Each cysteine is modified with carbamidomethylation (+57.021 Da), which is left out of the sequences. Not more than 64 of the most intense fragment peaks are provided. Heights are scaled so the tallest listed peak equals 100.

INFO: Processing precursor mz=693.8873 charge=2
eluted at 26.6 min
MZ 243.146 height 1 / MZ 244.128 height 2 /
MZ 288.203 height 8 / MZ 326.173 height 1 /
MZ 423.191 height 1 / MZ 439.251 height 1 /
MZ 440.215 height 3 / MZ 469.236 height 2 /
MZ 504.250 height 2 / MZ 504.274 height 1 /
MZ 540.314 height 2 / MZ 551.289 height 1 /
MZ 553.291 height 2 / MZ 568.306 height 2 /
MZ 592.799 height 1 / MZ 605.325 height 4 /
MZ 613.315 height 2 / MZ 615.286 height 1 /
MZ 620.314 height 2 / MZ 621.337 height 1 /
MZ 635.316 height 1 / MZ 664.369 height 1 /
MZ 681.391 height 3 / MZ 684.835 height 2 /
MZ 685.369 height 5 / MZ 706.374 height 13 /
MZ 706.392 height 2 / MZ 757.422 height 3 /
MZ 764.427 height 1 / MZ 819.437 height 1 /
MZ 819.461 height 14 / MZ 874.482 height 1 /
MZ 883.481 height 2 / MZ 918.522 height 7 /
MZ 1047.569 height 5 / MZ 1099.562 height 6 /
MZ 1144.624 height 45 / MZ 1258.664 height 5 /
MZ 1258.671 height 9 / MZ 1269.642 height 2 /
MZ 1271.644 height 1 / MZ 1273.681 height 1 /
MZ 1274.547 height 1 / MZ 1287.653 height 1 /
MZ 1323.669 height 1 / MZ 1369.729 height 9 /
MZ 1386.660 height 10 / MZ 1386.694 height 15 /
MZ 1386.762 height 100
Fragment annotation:
* 288.20 = y2+
* 504.27 = y4+
* 605.33 = y5+
* 706.37 = y6+
* 819.46 = y7+
* 918.52 = y8+
* 1047.57 = y9+
* 1144.62 = y10+
* 1258.66 = y11+
* 243.15 = b2+
* 469.24 = b4+
* 568.31 = b5+
* 681.39 = b6+
* 883.48 = b8+
* 1099.56 = b10+
* 551.29 = b5-NH3+
* 664.37 = b6-NH3+
* 764.43 = b7-H2O+
* 540.31 = a5+
* 685.37 = prec-NH3++
* 1386.76 = prec+
* 326.17 = int PEV
* 439.25 = int PEVI
* 440.22 = int NPEV
Peptide candidates:
1) KNPEVITTTDIR [99%]
PTMs: none
Elemental formula: C59H103N17O21
Calculated mass: 1385.7514 Da
Error: +6.2 ppm
Matched intensity: 75%
Bonds covered: 9 of 11
Protein's organism: Chryseobacterium nematophagum

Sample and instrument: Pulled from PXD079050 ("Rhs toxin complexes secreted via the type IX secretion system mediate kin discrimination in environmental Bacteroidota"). Organism: Chryseobacterium nematophagum. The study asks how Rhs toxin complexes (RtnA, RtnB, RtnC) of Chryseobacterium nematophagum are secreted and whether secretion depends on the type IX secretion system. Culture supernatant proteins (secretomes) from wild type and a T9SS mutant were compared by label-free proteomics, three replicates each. Conditions of this sample: material: culture supernatant (secreted proteins); time: overnight culture; extract: TCA precipitation. Cleavage enzyme: trypsin. Spectra from timsTOF HT.